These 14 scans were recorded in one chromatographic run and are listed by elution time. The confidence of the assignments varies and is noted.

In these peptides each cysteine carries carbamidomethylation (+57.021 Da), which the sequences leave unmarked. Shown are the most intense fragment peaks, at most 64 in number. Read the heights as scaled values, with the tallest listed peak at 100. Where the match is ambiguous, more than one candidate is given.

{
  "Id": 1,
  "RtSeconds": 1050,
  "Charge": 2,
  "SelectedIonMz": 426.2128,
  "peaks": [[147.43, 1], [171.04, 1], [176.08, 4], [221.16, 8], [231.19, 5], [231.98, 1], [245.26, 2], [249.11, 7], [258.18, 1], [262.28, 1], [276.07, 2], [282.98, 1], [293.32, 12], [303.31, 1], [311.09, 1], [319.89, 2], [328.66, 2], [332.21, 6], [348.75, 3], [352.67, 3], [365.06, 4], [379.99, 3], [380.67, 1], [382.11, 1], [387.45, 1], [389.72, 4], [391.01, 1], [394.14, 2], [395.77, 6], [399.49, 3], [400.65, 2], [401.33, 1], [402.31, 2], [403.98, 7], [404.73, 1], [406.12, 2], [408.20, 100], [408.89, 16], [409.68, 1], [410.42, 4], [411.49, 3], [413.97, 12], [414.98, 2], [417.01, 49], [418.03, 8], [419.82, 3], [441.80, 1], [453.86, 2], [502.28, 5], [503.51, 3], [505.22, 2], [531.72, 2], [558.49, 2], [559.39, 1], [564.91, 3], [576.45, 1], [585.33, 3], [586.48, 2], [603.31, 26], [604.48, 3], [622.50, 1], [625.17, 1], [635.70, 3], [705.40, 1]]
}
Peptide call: FTTPEEK - 95%
Error: +4.5 ppm
Species: Trypanosoma brucei
Fragment assignments: 221.16 -> a2, 231.19 -> b2-H2O, 249.11 -> b2, 276.07 -> y2, 293.32 -> y5-H2O^2, 332.21 -> b3-H2O, 417.01 -> precursor-H2O^2, 502.28 -> y4, 585.33 -> y5-H2O, 603.31 -> y5, 604.48 -> y5 isotope

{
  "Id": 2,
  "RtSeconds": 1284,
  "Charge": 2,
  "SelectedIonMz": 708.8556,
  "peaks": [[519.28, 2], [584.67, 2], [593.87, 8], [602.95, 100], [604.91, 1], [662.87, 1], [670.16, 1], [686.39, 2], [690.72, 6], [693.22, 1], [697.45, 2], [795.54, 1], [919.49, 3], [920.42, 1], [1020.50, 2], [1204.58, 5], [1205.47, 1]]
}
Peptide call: VLPSTGEDVTEGGR - 90%
Error: +5.2 ppm
Species: Trypanosoma brucei
Fragment assignments: 519.28 -> y5, 593.87 -> y12-H2O^2, 602.95 -> y12^2, 919.49 -> y9, 920.42 -> y9 isotope, 1204.58 -> y12, 1205.47 -> y12 isotope

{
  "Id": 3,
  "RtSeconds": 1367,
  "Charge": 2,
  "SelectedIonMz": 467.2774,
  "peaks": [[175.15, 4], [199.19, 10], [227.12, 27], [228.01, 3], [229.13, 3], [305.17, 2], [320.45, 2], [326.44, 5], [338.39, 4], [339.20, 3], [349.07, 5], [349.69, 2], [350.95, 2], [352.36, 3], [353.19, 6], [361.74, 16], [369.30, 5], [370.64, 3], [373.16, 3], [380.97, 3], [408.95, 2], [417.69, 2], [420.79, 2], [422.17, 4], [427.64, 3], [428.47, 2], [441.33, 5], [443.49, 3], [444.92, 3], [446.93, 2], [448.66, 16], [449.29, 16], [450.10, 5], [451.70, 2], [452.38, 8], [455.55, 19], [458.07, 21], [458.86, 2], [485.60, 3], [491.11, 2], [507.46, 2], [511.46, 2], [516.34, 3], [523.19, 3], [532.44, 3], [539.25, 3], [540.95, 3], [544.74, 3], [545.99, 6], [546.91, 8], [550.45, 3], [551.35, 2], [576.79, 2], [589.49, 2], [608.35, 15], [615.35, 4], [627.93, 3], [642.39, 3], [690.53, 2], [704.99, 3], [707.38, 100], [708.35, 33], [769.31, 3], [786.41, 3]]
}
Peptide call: no peptide assigned

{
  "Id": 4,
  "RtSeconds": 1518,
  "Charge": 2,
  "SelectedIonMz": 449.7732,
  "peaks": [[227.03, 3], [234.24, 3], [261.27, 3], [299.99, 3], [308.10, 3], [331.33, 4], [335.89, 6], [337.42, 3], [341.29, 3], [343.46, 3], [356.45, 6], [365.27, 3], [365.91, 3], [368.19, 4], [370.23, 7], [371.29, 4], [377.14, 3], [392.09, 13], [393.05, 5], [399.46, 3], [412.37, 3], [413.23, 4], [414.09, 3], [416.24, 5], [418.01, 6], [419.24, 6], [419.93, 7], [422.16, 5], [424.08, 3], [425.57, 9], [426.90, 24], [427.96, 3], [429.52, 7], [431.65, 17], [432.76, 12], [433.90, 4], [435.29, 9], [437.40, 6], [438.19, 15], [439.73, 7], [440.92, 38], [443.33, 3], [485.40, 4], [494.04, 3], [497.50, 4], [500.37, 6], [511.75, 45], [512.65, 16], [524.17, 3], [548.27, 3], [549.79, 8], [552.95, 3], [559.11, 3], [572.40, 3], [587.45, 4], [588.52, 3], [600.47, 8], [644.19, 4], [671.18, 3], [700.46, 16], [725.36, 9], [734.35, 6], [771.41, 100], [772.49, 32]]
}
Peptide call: not identified

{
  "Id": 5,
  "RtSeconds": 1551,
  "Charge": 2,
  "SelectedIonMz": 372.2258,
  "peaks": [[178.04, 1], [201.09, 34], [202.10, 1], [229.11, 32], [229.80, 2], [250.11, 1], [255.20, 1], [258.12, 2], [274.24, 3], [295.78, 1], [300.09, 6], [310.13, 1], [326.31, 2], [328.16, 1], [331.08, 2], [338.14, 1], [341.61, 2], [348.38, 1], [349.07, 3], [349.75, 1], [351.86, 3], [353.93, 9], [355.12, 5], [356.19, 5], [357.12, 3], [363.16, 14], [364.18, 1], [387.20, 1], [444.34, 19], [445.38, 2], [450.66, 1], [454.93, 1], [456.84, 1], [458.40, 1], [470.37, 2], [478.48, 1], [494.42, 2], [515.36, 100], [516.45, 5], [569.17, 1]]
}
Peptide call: DIAGLVR - 70%; anything else - 30%
Fragment assignments: 201.09 -> a2, 229.11 -> b2, 258.12 -> y5^2, 274.24 -> y2, 300.09 -> b3, 363.16 -> precursor-H2O^2, 444.34 -> y4, 445.38 -> y4 isotope, 515.36 -> y5, 516.45 -> y5 isotope

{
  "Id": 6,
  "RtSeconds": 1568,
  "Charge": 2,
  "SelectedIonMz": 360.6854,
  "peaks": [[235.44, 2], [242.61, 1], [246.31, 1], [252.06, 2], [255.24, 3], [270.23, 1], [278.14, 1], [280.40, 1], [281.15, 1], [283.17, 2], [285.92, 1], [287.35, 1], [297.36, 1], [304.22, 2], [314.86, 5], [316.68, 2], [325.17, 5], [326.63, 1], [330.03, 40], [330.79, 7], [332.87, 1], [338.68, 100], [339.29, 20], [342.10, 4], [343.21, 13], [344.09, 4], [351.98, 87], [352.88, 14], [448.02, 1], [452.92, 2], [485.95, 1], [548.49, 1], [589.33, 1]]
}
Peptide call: unidentified

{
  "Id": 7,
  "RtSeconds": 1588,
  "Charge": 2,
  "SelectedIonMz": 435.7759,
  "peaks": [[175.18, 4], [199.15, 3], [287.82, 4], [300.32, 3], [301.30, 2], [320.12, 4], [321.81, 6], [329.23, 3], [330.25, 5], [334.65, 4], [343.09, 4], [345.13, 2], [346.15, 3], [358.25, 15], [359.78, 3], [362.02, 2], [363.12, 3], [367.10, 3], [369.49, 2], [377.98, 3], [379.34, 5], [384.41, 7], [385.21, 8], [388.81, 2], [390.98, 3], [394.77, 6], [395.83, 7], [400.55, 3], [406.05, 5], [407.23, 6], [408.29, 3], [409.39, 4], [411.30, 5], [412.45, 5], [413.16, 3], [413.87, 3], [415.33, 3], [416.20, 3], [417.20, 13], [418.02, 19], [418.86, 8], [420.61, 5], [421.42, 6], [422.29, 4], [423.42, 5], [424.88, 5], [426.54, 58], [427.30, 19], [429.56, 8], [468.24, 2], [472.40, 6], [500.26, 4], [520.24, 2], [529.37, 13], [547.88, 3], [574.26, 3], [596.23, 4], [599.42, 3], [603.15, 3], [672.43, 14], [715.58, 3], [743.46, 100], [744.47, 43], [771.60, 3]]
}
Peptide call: unidentified

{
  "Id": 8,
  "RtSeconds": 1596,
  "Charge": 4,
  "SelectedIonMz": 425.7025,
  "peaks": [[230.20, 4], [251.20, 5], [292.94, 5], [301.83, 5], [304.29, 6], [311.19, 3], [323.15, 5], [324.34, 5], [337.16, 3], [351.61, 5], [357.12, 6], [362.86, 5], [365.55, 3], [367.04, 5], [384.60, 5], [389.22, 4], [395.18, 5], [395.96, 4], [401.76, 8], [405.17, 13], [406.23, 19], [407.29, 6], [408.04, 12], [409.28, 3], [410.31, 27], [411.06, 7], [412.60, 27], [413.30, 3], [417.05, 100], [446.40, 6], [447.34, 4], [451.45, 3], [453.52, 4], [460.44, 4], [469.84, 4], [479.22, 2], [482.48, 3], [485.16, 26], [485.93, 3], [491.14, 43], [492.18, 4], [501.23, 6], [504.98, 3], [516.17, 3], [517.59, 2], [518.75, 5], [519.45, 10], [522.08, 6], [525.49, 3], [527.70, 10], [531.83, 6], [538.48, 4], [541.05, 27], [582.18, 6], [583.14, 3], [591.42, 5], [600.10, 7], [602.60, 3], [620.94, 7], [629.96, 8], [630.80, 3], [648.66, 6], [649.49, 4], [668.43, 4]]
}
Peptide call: none found

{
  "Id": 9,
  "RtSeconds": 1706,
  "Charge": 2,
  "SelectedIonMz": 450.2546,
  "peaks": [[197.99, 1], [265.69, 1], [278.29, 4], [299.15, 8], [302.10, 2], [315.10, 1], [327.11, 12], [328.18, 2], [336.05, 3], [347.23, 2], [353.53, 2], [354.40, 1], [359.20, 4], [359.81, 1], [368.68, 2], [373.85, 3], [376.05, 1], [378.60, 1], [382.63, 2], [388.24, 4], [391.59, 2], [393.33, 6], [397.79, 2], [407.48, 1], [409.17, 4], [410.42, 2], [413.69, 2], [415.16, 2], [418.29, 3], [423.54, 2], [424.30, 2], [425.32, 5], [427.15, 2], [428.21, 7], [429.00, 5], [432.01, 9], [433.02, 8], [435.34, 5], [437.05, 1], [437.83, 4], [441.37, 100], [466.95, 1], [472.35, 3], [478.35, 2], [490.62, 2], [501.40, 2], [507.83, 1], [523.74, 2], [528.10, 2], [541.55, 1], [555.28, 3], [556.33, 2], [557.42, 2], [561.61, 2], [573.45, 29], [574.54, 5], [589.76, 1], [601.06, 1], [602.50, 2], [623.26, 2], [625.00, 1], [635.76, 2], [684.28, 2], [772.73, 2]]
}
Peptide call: YYTLAIR - 45%; anything else - 55%
Fragment assignments: 299.15 -> a2, 327.11 -> b2, 359.20 -> y3, 428.21 -> b3, 441.37 -> precursor-H2O^2, 472.35 -> y4, 573.45 -> y5, 574.54 -> y5 isotope

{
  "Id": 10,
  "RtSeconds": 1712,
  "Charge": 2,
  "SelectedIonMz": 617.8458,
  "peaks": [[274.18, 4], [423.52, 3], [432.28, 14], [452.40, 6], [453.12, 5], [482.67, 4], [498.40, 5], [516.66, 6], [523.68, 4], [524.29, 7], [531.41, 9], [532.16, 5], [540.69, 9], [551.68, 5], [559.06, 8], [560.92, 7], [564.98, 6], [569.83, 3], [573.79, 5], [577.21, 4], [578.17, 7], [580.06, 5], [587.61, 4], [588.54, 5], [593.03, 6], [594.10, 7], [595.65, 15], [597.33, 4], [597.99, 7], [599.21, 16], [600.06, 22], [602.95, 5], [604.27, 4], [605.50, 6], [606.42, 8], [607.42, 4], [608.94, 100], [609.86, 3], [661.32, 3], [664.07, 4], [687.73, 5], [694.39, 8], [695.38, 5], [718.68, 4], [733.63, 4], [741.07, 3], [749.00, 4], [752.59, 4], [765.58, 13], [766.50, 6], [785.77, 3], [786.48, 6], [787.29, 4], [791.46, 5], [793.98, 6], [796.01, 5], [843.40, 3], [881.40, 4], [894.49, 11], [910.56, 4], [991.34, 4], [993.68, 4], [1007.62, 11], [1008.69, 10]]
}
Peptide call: QVLEAYVGTVR - 99%
Error: +4.3 ppm
Species: Trypanosoma brucei
Fragment assignments: 274.18 -> y2, 432.28 -> y4, 524.29 -> b5-NH3, 531.41 -> y5, 608.94 -> precursor-H2O^2, 694.39 -> y6, 765.58 -> y7, 766.50 -> y7 isotope, 786.48 -> b7-NH3, 843.40 -> b8-NH3, 894.49 -> y8, 1007.62 -> y9

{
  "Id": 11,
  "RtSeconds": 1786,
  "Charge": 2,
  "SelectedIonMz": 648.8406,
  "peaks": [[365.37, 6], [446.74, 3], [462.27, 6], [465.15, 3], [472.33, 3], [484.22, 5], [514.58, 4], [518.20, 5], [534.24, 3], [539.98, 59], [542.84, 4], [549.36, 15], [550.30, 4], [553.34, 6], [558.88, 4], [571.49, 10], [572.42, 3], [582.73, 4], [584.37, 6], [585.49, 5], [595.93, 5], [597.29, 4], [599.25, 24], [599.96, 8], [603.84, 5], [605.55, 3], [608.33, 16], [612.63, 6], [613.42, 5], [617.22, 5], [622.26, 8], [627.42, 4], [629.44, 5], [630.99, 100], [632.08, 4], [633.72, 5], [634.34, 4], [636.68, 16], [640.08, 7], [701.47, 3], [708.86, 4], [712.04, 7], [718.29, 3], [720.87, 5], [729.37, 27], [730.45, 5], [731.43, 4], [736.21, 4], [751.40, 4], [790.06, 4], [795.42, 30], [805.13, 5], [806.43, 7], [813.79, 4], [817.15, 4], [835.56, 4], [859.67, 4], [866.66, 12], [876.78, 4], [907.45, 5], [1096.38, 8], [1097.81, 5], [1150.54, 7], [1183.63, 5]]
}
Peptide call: unidentified

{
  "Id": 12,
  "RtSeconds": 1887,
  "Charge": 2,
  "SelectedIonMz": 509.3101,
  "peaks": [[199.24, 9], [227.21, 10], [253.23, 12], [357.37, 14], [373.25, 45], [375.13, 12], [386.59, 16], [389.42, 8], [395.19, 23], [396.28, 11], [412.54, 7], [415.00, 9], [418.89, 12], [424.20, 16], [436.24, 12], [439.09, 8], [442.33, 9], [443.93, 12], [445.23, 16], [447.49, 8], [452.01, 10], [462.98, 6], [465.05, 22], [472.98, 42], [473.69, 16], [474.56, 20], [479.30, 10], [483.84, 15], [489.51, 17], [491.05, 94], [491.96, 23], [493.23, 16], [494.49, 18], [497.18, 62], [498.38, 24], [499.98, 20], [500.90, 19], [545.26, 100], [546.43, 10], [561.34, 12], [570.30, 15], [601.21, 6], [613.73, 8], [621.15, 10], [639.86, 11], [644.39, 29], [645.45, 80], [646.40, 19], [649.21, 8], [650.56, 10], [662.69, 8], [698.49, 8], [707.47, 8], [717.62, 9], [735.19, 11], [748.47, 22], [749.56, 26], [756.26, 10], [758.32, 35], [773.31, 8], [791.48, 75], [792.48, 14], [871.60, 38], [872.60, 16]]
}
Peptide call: ILFVPVSSR - 70%; anything else - 30%
Fragment assignments: 199.24 -> a2, 227.21 -> b2, 545.26 -> y5, 546.43 -> y5 isotope, 570.30 -> b5, 644.39 -> y6, 756.26 -> b7, 773.31 -> y7-H2O, 791.48 -> y7, 792.48 -> y7 isotope

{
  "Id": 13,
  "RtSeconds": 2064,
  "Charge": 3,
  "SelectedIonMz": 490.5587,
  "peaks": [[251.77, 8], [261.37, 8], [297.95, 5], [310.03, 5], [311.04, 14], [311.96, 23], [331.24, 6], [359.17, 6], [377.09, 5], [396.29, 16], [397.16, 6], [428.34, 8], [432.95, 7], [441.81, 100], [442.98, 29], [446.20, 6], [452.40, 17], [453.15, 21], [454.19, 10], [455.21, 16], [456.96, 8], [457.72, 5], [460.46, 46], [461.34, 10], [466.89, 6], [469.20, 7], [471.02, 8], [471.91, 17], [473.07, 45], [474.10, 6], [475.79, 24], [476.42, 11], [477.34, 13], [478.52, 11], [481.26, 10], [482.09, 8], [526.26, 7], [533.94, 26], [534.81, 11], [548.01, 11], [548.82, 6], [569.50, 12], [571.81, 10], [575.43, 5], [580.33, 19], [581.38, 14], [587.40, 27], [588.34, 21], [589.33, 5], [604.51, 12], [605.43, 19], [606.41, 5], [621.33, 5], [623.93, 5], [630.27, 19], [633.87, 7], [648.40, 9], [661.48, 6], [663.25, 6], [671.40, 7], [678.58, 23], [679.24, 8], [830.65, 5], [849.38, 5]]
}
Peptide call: unidentified

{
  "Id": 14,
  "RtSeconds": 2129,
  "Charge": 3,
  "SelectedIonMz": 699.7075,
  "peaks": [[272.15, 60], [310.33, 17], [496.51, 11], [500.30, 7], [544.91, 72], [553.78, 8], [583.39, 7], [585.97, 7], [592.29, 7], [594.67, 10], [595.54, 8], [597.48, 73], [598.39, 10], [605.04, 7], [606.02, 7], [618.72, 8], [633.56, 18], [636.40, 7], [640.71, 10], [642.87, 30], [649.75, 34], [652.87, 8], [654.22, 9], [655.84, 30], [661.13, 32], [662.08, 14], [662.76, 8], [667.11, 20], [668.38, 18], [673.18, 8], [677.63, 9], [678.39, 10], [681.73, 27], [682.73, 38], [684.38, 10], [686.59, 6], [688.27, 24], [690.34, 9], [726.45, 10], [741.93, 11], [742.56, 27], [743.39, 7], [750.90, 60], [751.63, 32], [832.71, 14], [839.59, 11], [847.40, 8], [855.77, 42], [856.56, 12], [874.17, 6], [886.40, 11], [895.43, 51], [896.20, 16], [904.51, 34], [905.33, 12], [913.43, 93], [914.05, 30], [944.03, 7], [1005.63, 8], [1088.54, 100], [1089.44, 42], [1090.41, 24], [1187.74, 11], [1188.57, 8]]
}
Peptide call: DPRPLYLDLQSTTPLDPR - 75%; anything else - 25%
Fragment assignments: 272.15 -> y2, 500.30 -> y4, 597.48 -> y5, 598.39 -> y5 isotope, 649.75 -> b11^2, 678.39 -> y12^2, 742.56 -> b6, 743.39 -> b6 isotope, 750.90 -> b13^2, 855.77 -> b7 or b15^2, 886.40 -> y8, 913.43 -> b16^2

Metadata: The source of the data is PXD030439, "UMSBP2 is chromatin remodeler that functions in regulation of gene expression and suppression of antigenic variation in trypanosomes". The biological material was derived from Trypanosoma brucei. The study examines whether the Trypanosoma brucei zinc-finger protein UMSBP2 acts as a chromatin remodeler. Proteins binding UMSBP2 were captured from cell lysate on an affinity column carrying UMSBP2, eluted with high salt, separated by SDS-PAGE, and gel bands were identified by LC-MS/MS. Sample conditions: material: cell lysate; treatment: affinity pull-down with TbUMSBP2 bait; extract: high-salt eluate, SDS-PAGE gel band, tryptic digest. Proteins were proteolysed with trypsin. Which instrument and fragmentation? LTQ Orbitrap and CID. The fragment scans are low resolution (about ±0.5 m/z).